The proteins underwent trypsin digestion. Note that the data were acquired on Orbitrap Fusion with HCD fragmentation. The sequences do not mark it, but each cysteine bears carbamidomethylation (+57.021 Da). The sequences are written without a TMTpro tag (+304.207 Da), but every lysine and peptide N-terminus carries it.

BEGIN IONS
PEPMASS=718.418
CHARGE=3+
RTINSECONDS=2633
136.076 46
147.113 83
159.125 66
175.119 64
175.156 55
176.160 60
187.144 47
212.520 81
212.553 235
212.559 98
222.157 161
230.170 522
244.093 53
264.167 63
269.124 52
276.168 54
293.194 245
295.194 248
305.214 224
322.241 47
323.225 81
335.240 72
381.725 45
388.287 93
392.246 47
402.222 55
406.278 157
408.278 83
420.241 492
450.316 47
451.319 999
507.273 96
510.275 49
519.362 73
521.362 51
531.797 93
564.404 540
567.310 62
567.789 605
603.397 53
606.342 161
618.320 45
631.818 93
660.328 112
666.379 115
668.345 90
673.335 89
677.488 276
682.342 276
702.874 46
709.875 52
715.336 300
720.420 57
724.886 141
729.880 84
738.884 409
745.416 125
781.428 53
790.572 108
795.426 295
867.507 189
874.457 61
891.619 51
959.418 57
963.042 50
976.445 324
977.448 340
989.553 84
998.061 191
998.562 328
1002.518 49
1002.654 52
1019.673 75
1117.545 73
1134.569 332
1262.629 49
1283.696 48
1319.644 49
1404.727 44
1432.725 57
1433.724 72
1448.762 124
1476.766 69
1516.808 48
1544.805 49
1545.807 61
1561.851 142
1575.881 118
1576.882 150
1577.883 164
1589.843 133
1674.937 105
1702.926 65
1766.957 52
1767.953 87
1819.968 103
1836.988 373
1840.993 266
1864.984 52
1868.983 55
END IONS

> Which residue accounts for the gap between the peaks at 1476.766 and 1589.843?
Observed difference: 113.077. Matching residue: leucine or isoleucine (L/I). Residue mass: 113.084.

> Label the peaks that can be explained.
451.319,y1
564.404,y2
677.488,y3
790.572,y4
891.619,y5
1019.673,y6
867.507,y12++
420.241,b1
507.273,b2
606.342,b3
381.725,b4++
510.275,b6++
1134.569,b7
567.789,b7++
1262.629,b8
631.818,b8++
682.342,b9++
1476.766,b10
738.884,b10++
1589.843,b11
795.426,b11++
1702.926,b12
1002.654,y6-NH3
745.416,b4-NH3
874.457,b5-NH3
1002.518,b6-NH3
1117.545,b7-NH3
673.335,b9-H2O++
729.880,b10-H2O++
392.246,a1
1448.762,a10
1561.851,a11
1674.937,a12
244.093,internal-QD
305.214,intact tag

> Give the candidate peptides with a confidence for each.
DSVREQDQTLLLK (very strong)

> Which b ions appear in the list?
b1, b2, b3, b4, b6, b7, b8, b9, b10, b11 and b12.

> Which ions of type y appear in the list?
y1, y2, y3, y4, y5, y6 and y12.

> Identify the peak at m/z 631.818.
m/z 631.818 is labelled b8++, which refers to the first 8 residues (DSVREQDQ), charge 2+.

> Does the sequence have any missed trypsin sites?
Yes, 1; the enzyme did not cut after R4.